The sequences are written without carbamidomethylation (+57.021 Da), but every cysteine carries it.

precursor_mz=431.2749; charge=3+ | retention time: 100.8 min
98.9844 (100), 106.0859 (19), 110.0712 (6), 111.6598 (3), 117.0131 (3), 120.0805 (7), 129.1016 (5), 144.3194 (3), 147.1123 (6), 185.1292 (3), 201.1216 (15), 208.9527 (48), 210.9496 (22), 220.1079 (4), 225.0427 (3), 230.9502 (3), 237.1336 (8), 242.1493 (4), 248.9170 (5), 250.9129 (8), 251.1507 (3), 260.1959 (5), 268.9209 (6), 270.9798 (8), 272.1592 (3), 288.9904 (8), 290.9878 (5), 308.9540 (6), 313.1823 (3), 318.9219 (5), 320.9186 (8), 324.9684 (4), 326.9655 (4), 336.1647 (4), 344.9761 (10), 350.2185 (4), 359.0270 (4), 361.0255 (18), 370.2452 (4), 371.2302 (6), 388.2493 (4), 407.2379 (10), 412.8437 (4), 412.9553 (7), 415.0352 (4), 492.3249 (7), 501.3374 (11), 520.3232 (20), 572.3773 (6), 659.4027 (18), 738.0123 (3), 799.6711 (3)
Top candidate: VHIGILSALQLK
Probability: 0.99
Chemical formula: C60H106N16O15
Error: +0.4 ppm
Explained intensity: 25%
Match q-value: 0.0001
Protein: Uncharacterized protein (BATR1942_06510, A0ABM5LWN2)
Organism: Bacillus atrophaeus
Neutral mass: 1290.803 Da
Peak identities: imm. H = 110.0712, y1-H2O = 129.1016, y1 = 147.1123, b2 = 237.1336, y2 = 260.1959, int LSA = 272.1592, b3 = 350.2185, y3-H2O = 370.2452, y3-NH3 = 371.2302, y3 = 388.2493, b4 = 407.2379, a5 = 492.3249, y4 = 501.3374, b5 = 520.3232, y5 = 572.3773, y6 = 659.4027

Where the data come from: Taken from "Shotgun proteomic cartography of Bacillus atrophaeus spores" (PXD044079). Source species: Bacillus atrophaeus ATCC 9372. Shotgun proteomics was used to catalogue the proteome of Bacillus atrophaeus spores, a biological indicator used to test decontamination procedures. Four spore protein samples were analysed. The sample was digested using trypsin. Instrument for these spectra: Q Exactive HF.